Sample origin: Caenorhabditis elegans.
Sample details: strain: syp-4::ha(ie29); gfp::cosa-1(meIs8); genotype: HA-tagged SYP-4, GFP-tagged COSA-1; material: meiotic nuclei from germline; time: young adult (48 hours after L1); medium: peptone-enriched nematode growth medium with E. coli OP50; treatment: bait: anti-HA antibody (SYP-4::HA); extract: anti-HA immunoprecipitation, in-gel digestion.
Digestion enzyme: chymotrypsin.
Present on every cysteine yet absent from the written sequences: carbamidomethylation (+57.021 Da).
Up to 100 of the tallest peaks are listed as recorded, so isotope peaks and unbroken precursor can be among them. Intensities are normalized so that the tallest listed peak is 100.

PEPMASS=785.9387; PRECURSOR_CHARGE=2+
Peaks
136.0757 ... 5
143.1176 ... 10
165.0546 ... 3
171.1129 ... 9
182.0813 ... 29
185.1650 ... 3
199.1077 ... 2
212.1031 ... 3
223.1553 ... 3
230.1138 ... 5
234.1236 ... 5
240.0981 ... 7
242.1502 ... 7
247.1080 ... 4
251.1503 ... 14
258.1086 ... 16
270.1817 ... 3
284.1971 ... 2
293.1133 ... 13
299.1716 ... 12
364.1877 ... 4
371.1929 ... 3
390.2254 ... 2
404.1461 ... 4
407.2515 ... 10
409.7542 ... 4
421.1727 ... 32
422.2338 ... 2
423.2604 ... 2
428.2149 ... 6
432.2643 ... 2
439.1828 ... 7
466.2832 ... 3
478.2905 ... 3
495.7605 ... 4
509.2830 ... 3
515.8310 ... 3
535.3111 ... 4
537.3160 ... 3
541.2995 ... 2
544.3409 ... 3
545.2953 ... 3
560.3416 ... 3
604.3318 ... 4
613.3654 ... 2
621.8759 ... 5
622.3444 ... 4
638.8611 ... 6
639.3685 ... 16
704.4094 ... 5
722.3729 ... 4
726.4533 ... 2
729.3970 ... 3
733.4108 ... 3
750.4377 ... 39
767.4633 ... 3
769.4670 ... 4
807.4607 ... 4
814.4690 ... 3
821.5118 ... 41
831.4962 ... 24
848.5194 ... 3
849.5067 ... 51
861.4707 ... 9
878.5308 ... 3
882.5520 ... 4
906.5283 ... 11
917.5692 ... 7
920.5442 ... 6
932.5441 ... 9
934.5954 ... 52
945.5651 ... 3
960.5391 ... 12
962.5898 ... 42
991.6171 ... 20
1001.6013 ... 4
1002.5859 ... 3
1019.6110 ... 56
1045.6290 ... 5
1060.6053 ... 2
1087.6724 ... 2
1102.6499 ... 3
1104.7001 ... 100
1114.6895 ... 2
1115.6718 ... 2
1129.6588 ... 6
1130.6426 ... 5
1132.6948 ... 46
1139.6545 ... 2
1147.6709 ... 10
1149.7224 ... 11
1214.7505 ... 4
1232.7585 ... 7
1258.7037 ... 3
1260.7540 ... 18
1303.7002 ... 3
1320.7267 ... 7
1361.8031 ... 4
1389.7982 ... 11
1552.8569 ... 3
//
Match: LHRAGSKVIGIQEY (prob. 0.99)
PTMs: none | Elemental formula: C70H115N21O20 | Precursor error: +0.1 ppm | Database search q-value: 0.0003 | Order not shown by the fragments: none
Annotation:
Y immonium	136.0757
IG-CO internal	143.1176
IG internal	171.1129
y1	182.0813
a2	223.1553
QE-CO internal	230.1138
QE-H2O internal	240.0981
IQ internal	242.1502
b2	251.1503
QE internal	258.1086
VIG internal	270.1817
IGI internal	284.1971
y2-H2O	293.1133
GIQ internal	299.1716
IQE internal	371.1929
b3-NH3	390.2254
b3	407.2515
y3-H2O	421.1727
GIQE internal	428.2149
y3	439.1828
b4	478.2905
b5	535.3111
b6-H2O	604.3318
b12-H2O++	621.8759
b6	622.3444
y6	722.3729
y13++	729.3970
b7-NH3	733.4108
b7	750.4377
a8	821.5118
b8-H2O	831.4962
b8	849.5067
a9	934.5954
b9-NH3	945.5651
b9	962.5898
a10	991.6171
b10-H2O	1001.6013
b10-NH3	1002.5859
b10	1019.6110
a11	1104.7001
b11-H2O	1114.6895
b11-NH3	1115.6718
b11	1132.6948
a12	1232.7585
b12	1260.7540
y12-NH3	1303.7002
y12	1320.7267
a13	1361.8031
b13	1389.7982